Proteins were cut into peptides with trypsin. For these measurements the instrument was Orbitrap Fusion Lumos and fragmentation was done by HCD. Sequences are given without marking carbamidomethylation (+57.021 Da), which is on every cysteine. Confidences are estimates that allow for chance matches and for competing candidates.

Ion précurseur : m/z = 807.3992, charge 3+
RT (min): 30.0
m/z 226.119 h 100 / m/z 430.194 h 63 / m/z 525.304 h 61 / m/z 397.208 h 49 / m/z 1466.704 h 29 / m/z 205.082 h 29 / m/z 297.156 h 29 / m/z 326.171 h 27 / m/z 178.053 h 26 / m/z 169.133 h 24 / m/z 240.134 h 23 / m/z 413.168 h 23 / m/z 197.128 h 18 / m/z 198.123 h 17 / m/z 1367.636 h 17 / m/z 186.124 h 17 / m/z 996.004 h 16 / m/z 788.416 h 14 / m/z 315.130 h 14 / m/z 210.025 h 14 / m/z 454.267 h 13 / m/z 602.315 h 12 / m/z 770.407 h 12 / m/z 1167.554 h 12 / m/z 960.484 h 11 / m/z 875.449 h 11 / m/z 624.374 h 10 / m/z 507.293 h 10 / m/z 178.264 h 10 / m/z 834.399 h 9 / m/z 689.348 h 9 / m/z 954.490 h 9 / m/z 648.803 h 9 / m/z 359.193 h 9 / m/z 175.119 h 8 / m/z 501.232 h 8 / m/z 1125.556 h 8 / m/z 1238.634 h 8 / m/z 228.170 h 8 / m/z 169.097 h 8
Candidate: ASVTDKSVSYEEAVKPVEAPQAD [very strong, 99%]
Mods: none | Formula: C104H166N26O40 | Calculated monoisotopic mass: 2419.1755 Da | Explained intensity: 77% | Cleavages seen: 12 of 22 | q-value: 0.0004 | Order not shown by the fragments: A1-T4, D5-K6, Y10-E11, K15-E18, P20-Q21, A22-D23
Peak labels:
m/z 226.119 h 100 ann internal PQ / m/z 430.194 h 63 ann y4 / m/z 525.304 h 61 ann ? / m/z 397.208 h 49 ann internal PVEA / m/z 1466.704 h 29 ann b14 / m/z 205.082 h 29 ann y2 / m/z 297.156 h 29 ann internal APQ / m/z 326.171 h 27 ann internal PVE / m/z 178.053 h 26 ann ? / m/z 169.133 h 24 ann internal PV-CO / m/z 240.134 h 23 ann b3-H2O / m/z 413.168 h 23 ann y4-NH3 / m/z 197.128 h 18 ann internal PV / m/z 198.123 h 17 ann internal PQ-CO / m/z 1367.636 h 17 ann b13 / m/z 186.124 h 17 ann ? / m/z 996.004 h 16 ann b19^2 / m/z 788.416 h 14 ann b8 / m/z 315.130 h 14 ann y3-H2O / m/z 210.025 h 14 ann ? / m/z 454.267 h 13 ann internal KPVE / m/z 602.315 h 12 ann b6 / m/z 770.407 h 12 ann b8-H2O / m/z 1167.554 h 12 ann b11 / m/z 960.484 h 11 ann b18^2 / m/z 875.449 h 11 ann b9 / m/z 624.374 h 10 ann ? / m/z 507.293 h 10 ann ? / m/z 178.264 h 10 ann ? / m/z 834.399 h 9 ann ? / m/z 689.348 h 9 ann b7 / m/z 954.490 h 9 ann y9 / m/z 648.803 h 9 ann b12^2 / m/z 359.193 h 9 ann b4 / m/z 175.119 h 8 ann ? / m/z 501.232 h 8 ann y5 / m/z 1125.556 h 8 ann ? / m/z 1238.634 h 8 ann ? / m/z 228.170 h 8 ann internal VK / m/z 169.097 h 8 ann internal AP